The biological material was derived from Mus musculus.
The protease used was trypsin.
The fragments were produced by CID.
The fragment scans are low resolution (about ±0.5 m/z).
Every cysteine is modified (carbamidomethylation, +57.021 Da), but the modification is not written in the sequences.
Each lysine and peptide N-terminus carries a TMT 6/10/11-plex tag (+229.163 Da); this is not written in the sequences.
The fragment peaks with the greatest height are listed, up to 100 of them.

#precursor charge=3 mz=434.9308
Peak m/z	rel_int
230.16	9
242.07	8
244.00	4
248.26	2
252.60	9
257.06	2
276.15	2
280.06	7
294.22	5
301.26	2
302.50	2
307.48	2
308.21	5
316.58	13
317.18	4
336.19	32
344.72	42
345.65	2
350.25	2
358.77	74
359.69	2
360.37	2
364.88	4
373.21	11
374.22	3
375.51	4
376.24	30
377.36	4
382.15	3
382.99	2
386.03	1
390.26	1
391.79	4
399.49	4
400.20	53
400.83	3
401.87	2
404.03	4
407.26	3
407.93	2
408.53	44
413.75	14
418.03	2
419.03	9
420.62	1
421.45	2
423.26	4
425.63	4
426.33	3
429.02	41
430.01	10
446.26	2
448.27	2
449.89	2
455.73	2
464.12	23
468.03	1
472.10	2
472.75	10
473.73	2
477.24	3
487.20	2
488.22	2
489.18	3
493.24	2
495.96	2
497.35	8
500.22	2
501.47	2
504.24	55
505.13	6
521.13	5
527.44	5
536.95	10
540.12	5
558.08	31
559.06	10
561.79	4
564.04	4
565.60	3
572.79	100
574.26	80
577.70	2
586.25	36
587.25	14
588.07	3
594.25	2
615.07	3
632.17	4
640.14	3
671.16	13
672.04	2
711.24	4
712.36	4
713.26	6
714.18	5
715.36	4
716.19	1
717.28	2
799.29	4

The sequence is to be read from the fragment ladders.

At charge 3+, a precursor m/z of 434.9308 gives a neutral mass of 1301.771 Da.

y series, read from the C-terminus, beginning at water plus a proton (19.018):
y1 376.24: +357.22 = K(+229.16)
y2 504.24: +128.00 = Q
y3 632.17: +127.93 = Q
Gap from the last y ion to MH+: 670.61 = a gap (residues unknown)

Reading the b ions from the N-terminus, with a proton (1.007) as the start:
b1 358.77: +357.76 = E with the terminal +229.16
b3 558.08: +199.31 = a gap, perhaps A + Q
b4 671.16: +113.08 = L/I
b5 799.29: +128.13 = Q
Difference between MH+ less water and the last b ion: 485.48 = a gap, perhaps K(+229.16) + Q

Reading, N- to C-terminus: E<199.31>LQQK (unresolved stretches are given as masses). Mass does not tell L from I, so L stands for either.

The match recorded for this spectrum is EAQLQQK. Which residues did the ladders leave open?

Gap 199.31 -> AQ (199.096)
Total: 1301.771 Da calculated, 1301.771 Da from the precursor.

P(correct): 99%
Ion assignments:
y2++	252.60
y3++	316.58
b4++	336.19
b1	358.77
b1 M+1	359.69
y4++	373.21
y1	376.24
y1 M+1	377.36
b5++	400.20
p-H2O+++	429.02
b6++	464.12
y6++	472.75
y2	504.24
y2 M+1	505.13
b3	558.08
b3 M+1	559.06
y3	632.17
b4	671.16
b4 M+1	672.04
b5	799.29